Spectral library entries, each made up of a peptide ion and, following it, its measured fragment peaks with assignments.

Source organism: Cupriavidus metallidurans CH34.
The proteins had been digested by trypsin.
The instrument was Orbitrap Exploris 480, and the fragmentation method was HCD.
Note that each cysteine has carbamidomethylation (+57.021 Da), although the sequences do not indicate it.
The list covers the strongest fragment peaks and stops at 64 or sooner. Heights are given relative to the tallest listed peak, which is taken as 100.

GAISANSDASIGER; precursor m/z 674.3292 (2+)
143.118 (rel. int. 5)
147.113 (rel. int. 7)
155.082 (rel. int. 9)
157.133 (rel. int. 5)
159.077 (rel. int. 8) "internal SA"
173.128 (rel. int. 7) "internal IS-28"
175.119 (rel. int. 28) "y1"
183.077 (rel. int. 7)
183.112 (rel. int. 5) "internal IS-18"
186.088 (rel. int. 6) "internal AN"
197.129 (rel. int. 4)
198.087 (rel. int. 6)
199.073 (rel. int. 3)
199.108 (rel. int. 7)
200.103 (rel. int. 7)
201.122 (rel. int. 20) "internal IS"
202.084 (rel. int. 4) "internal NS"
216.097 (rel. int. 7)
224.103 (rel. int. 4)
240.135 (rel. int. 3)
241.127 (rel. int. 4)
242.149 (rel. int. 15) "b3"
244.092 (rel. int. 3)
245.077 (rel. int. 4)
254.149 (rel. int. 6)
255.108 (rel. int. 4) "internal SAN-18"
269.125 (rel. int. 15)
273.120 (rel. int. 3) "internal SAN"
286.501 (rel. int. 3)
287.136 (rel. int. 7) "y2-17"
295.103 (rel. int. 4)
311.172 (rel. int. 13) "b4-18"
313.115 (rel. int. 9)
329.183 (rel. int. 14) "b4"
344.160 (rel. int. 6) "y3-17"
355.204 (rel. int. 3)
361.184 (rel. int. 18) "y3"
392.144 (rel. int. 4)
426.163 (rel. int. 5)
474.268 (rel. int. 9) "y4"
548.269 (rel. int. 3)
561.300 (rel. int. 16) "y5"
566.786 (rel. int. 6)
617.325 (rel. int. 6)
632.337 (rel. int. 49) "y6"
701.295 (rel. int. 5)
745.415 (rel. int. 4)
747.366 (rel. int. 31) "y7"
772.328 (rel. int. 8)
834.395 (rel. int. 43) "y8"
860.446 (rel. int. 8)
930.434 (rel. int. 6) "y9-18"
931.411 (rel. int. 14) "y9-17"
932.400 (rel. int. 6)
948.435 (rel. int. 65) "y9"
1002.454 (rel. int. 10) "y10-17"
1003.442 (rel. int. 5)
1019.474 (rel. int. 48) "y10"
1088.488 (rel. int. 11) "y11-18"
1089.489 (rel. int. 13) "y11-17"
1106.504 (rel. int. 100) "y11"
1108.535 (rel. int. 6)
1132.547 (rel. int. 8)
1266.709 (rel. int. 3)
Conf.: firm, 99%

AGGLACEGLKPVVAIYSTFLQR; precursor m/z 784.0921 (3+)
169.097 (rel. int. 24)
169.134 (rel. int. 42) "internal PV-28"
171.113 (rel. int. 15) "internal GL"
175.119 (rel. int. 53) "y1"
175.792 (rel. int. 12)
183.149 (rel. int. 17)
185.128 (rel. int. 17) "internal LA"
185.165 (rel. int. 14)
186.087 (rel. int. 42) "b3"
186.843 (rel. int. 13)
187.072 (rel. int. 21) "internal EG"
187.108 (rel. int. 25)
197.129 (rel. int. 22) "internal PV"
211.144 (rel. int. 19)
214.119 (rel. int. 12)
218.150 (rel. int. 14)
228.134 (rel. int. 24) "internal GGL"
242.151 (rel. int. 24) "internal LQ"
258.145 (rel. int. 24)
271.177 (rel. int. 48) "a4"
296.197 (rel. int. 22) "internal PVV"
299.172 (rel. int. 20) "b4"
303.176 (rel. int. 16) "y2"
311.171 (rel. int. 16)
324.810 (rel. int. 13)
325.187 (rel. int. 15)
329.182 (rel. int. 21)
342.218 (rel. int. 17)
367.232 (rel. int. 16) "internal PVVA"
370.211 (rel. int. 19) "b5"
416.262 (rel. int. 14) "y3"
464.173 (rel. int. 13)
498.260 (rel. int. 15)
539.290 (rel. int. 12)
548.320 (rel. int. 17)
664.376 (rel. int. 38) "y5"
685.336 (rel. int. 13)
732.446 (rel. int. 16)
751.410 (rel. int. 83) "y6"
775.392 (rel. int. 15)
807.415 (rel. int. 15)
822.369 (rel. int. 37)
829.390 (rel. int. 16) "b9"
914.474 (rel. int. 100) "y7"
954.469 (rel. int. 13)
958.487 (rel. int. 16)
959.524 (rel. int. 21)
1027.555 (rel. int. 55) "y8"
1098.592 (rel. int. 57) "y9"
1287.689 (rel. int. 20)
1324.682 (rel. int. 18)
1358.800 (rel. int. 18)
1393.783 (rel. int. 47) "y12"
1394.784 (rel. int. 54) "y12 iso1"
1664.745 (rel. int. 14)
Conf.: firm, 99%

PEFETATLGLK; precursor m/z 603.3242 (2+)
129.102 (rel. int. 13) "y1-18"
130.086 (rel. int. 12) "y1-17"
143.118 (rel. int. 3) "internal LG-28"
147.113 (rel. int. 22) "y1"
171.113 (rel. int. 3) "internal LG"
199.107 (rel. int. 100) "a2"
215.139 (rel. int. 2) "internal TL"
227.102 (rel. int. 84) "b2"
231.115 (rel. int. 4)
249.123 (rel. int. 8) "internal EF-28"
256.129 (rel. int. 4) "internal TAT-18"
259.108 (rel. int. 3) "internal EF-18"
260.197 (rel. int. 7) "y2"
272.160 (rel. int. 4) "internal TLG"
274.140 (rel. int. 2) "internal TAT"
277.118 (rel. int. 9) "internal EF"
317.218 (rel. int. 27) "y3"
343.196 (rel. int. 3) "internal ATLG"
360.154 (rel. int. 4) "internal FET-18"
367.162 (rel. int. 2)
369.210 (rel. int. 2)
374.171 (rel. int. 13) "b3"
378.166 (rel. int. 4) "internal FET"
385.171 (rel. int. 4)
388.149 (rel. int. 2)
403.185 (rel. int. 2) "internal ETAT"
426.236 (rel. int. 3)
430.302 (rel. int. 19) "y4"
431.193 (rel. int. 3)
444.245 (rel. int. 3)
475.217 (rel. int. 3) "a4"
480.245 (rel. int. 2)
489.200 (rel. int. 3)
498.258 (rel. int. 3)
503.213 (rel. int. 6) "b4"
514.227 (rel. int. 3)
531.350 (rel. int. 17) "y5"
532.238 (rel. int. 4)
539.321 (rel. int. 2)
550.251 (rel. int. 3)
555.280 (rel. int. 3)
560.228 (rel. int. 2)
586.247 (rel. int. 2) "b5-18"
627.314 (rel. int. 2)
643.260 (rel. int. 2)
645.324 (rel. int. 3)
657.292 (rel. int. 2) "b6-18"
661.279 (rel. int. 3)
675.302 (rel. int. 3) "b6"
685.445 (rel. int. 2)
702.346 (rel. int. 4)
703.437 (rel. int. 26) "y7"
720.356 (rel. int. 3)
756.360 (rel. int. 2)
758.335 (rel. int. 4) "b7-18"
776.342 (rel. int. 3) "b7"
814.467 (rel. int. 6) "y8-18"
815.456 (rel. int. 3) "y8-17"
831.382 (rel. int. 2)
832.479 (rel. int. 23) "y8"
961.533 (rel. int. 4) "y9-18"
979.544 (rel. int. 49) "y9"
1090.579 (rel. int. 7) "y10-18"
1108.587 (rel. int. 26) "y10"
Conf.: firm, 99%